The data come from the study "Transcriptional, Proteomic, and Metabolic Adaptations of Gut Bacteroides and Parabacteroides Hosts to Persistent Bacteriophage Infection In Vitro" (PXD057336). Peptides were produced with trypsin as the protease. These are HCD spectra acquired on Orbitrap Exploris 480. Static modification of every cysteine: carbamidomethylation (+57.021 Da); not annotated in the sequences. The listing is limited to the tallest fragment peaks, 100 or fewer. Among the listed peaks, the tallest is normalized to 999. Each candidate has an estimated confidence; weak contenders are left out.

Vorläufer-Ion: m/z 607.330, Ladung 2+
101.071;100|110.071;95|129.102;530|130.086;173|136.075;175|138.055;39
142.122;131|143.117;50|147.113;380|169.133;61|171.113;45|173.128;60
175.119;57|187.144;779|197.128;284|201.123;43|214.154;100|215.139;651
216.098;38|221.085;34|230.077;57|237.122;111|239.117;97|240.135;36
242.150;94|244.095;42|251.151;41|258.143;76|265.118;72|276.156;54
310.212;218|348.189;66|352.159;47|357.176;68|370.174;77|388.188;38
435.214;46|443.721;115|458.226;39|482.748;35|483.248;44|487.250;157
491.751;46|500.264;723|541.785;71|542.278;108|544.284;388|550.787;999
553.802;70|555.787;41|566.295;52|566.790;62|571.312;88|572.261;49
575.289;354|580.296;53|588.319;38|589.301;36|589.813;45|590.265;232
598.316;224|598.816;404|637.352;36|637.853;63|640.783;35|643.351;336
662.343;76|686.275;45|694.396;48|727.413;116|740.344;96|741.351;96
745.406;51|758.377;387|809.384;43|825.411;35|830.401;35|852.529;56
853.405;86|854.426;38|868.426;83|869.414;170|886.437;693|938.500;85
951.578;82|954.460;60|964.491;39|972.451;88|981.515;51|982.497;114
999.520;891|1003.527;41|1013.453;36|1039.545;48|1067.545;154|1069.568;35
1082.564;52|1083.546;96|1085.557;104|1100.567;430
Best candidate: ITLQDRPNEK (99%)
Modifications: none
Chemical formula: C51H88N16O18
Monoisotopic mass: 1212.6463 Da
Intensity explained: 70%
Cleavages seen: 8 of 9
Precursor neutral mass: 1212.645 Da
Order not fixed by the main ion series: P7-N8
Fragment annotation: y9++ = 550.79 | y8 = 999.52 | a2 = 187.14 | y8++ = 500.26 | y7 = 886.44 | b2 = 215.14 | y1-H2O = 129.10 | y9 = 1100.57 | prec-NH3++ = 598.82 | y6 = 758.38 | y1 = 147.11 | y5 = 643.35 | b2-H2O = 197.13 | b3-H2O = 310.21 | y1-NH3 = 130.09 | y7-NH3 = 869.41 | y4 = 487.25 | b9 = 1067.55 | b6 = 727.41 | y7++ = 443.72 | y8-NH3 = 982.50 | y9-NH3++ = 542.28 | int(LQ-CO) = 214.15 | immonium Q = 101.07 | y6-NH3 = 741.35 | y9-NH3 = 1083.55 | int(LQ) = 242.15 | b5 = 571.31 | b8 = 938.50 | y7-H2O = 868.43 | y2-H2O = 258.14 | y9-H2O++ = 541.79 | int(LQD) = 357.18 | y2 = 276.16 | y9-H2O = 1082.56 | y8-H2O = 981.52 | a9 = 1039.55 | y8-NH3++ = 491.75 | int(QD) = 244.10 | int(TLQD) = 458.23 | int(QD-CO) = 216.10